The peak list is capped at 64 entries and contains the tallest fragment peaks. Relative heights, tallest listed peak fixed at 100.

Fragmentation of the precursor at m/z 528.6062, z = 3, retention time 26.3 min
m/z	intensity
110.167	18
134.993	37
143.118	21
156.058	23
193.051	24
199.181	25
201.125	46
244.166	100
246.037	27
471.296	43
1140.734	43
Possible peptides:
  SLPREGNRGGDAEPK selected as M+1 [0.40]
Fragment matches:
110.167	18	?
134.993	37	?
143.118	21	?
156.058	23	?
193.051	24	?
199.181	25	?
201.125	46	b2+
244.166	100	y2+
246.037	27	?
471.296	43	?
1140.734	43	?

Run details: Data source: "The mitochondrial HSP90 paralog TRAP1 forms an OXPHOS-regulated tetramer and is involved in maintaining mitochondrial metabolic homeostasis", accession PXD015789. Organism: Homo sapiens. Sample conditions: strain: HEK293T; material: mitochondrial lysate pull-down; treatment: control IP. The digestion used trypsin. Instrument: Q Exactive (fragmentation by HCD).